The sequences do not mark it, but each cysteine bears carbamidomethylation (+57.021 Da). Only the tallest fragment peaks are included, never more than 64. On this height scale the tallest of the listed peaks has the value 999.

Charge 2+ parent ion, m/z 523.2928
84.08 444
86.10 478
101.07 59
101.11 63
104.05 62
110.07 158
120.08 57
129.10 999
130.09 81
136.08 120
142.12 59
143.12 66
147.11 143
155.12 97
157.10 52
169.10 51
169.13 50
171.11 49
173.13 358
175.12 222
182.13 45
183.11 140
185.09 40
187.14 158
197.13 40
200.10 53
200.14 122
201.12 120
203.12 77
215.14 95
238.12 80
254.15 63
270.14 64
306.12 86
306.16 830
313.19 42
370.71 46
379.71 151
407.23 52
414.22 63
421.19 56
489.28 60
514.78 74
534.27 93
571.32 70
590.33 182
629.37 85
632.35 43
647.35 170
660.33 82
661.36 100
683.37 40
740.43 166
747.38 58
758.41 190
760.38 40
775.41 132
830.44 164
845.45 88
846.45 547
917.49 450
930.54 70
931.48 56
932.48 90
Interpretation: KAAQLIDMR (very high)
PTMs: none
Calculated mass: 1044.5750 Da
Precursor error: -3.8 ppm
Explained intensity: 47%
Cleavages seen: 8 of 8
Neutral mass: 1044.571 Da
Assignments: 84.08 [Imm-K-NH3], 86.10 [Imm-L/I], 101.07 [Imm-Q], 101.11 [a1], 104.05 [Imm-M], 175.12 [y1], 182.13 [b2-H2O], 183.11 [b2-NH3], 200.10 [internal-AQ], 200.14 [b2], 254.15 [b3-NH3], 306.16 [y2], 313.19 [internal-AQL], 421.19 [y3], 514.78 [precursor-NH3++], 534.27 [y4], 647.35 [y5], 740.43 [b7], 775.41 [y6], 846.45 [y7], 917.49 [y8]
Likely interfering peptide: LSSPATLNSR (2+), giving 201.12 [b2], 489.28 [y4], 590.33 [y5], 661.36 [y6], 758.41 [y7], 845.45 [y8], 932.48 [y9]

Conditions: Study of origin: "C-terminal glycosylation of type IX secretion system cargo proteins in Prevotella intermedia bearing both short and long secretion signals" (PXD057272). Sample organism: Prevotella intermedia ATCC 25611 = DSM 20706. Recorded for this sample: strain: ATCC 25611; medium: brain-heart infusion and tryptic soy broth with hemin, vitamin K and cysteine; time: 24 h growth. Protease used: trypsin. Spectra from Orbitrap Fusion Lumos.